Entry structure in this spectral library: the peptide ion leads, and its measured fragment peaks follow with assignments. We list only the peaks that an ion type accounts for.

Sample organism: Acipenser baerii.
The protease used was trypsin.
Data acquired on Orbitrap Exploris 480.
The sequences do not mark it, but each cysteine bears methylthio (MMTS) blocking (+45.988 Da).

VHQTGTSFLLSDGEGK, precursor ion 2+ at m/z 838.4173
110.071	34	immonium H
129.102	11	y1-18
147.112	11	y1
186.123	4	y2-18
204.134	18	y2
209.140	16	a2
237.135	100	b2
266.124	11	int HQ
348.167	3	b3-17
365.193	40	b3
390.197	20	y4
466.241	5	b4
505.228	11	y5
592.256	38	y6
705.344	23	y7
818.412	13	y8
971.501	11	b9
1052.529	14	y10
1153.590	11	y11
1210.597	29	y12
1311.644	54	y13
1422.681	43	y14-17
1439.711	40	y14
1558.759	14	y15-18
1576.761	40	y15
Estimated probability: 99%